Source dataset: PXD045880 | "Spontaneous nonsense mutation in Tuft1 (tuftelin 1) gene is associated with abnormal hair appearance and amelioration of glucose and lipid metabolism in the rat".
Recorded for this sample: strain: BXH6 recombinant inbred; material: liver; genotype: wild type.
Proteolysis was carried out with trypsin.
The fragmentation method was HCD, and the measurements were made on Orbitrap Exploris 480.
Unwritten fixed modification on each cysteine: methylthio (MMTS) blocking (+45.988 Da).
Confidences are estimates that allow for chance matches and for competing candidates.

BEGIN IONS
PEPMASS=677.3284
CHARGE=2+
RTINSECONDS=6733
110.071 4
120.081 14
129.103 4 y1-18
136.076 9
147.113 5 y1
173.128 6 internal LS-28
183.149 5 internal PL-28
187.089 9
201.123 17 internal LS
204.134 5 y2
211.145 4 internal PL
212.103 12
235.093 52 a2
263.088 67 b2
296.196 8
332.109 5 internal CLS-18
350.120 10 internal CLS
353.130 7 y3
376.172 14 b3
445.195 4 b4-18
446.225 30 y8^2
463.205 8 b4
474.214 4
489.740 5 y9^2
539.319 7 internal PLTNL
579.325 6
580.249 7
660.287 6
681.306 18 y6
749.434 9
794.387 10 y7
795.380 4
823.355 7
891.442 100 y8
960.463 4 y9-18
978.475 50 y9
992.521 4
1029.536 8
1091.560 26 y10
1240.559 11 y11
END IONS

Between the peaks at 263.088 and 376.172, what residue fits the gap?
The distance between the peaks is 113.084, which fits the residue mass of leucine or isoleucine (L/I), 113.084.

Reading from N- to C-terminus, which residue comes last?
Lysine [K].

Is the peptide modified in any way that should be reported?
No, none to report.

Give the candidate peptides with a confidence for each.
LCLSPLTNLCGK
Probability: 0.99

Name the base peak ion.
Identity of m/z 891.442: y8 - the last 8 residues (PLTNLCGK), charge 1+.

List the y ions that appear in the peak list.
y1, y2, y3, y6, y7, y8, y9, y10 and y11.

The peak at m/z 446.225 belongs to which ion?
The identity of the m/z 446.225 peak is y8^2: the last 8 residues (PLTNLCGK), charge 2+.

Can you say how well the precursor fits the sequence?
The error is +7.2 ppm, given a calculated m/z of 677.3235.